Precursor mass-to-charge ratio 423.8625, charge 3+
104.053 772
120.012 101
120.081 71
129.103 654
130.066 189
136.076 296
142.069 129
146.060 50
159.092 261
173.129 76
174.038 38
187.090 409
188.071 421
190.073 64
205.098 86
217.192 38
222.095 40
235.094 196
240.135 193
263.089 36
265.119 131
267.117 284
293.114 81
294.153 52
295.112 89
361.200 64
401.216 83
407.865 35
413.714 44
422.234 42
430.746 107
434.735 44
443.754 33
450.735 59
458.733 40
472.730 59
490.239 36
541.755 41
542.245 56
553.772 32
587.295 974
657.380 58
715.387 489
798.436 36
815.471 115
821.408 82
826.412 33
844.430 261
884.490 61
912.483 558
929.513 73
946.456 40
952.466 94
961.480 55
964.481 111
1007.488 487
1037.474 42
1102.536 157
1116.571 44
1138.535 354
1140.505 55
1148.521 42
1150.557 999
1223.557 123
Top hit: MMYEKPERW (secure)
Mods: none | Formula: C57H84N14O15S2 | Calculated mass: 1268.5682 Da | Backbone bonds with an ion: 8 of 8 | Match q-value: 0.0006 | From protein: Deoxycytidine kinase (DCK, P27707) | Position in protein: 84-92 | Measured neutral mass: 1268.566 Da
Peak assignments: y1 (205.098), y2 (361.200), y3 (490.239), y4 (587.295), y4++ (294.153), y5 (715.387), y6 (844.430), y7 (1007.488), y8 (1138.535), b2 (263.089), y6-H2O (826.412), y6-H2O++ (413.714), a2 (235.094), int YE-CO (265.119), int MY-CO (267.117), int YE (293.114), int MY (295.112), Imm-M (104.053), Imm-Y (136.076), Imm-W (159.092)

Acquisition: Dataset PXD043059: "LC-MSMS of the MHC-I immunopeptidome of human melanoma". The sample was sourced from Homo sapiens. The analysis was done without digesting the sample with a protease. Tandem mass spectra were obtained on orbitrap.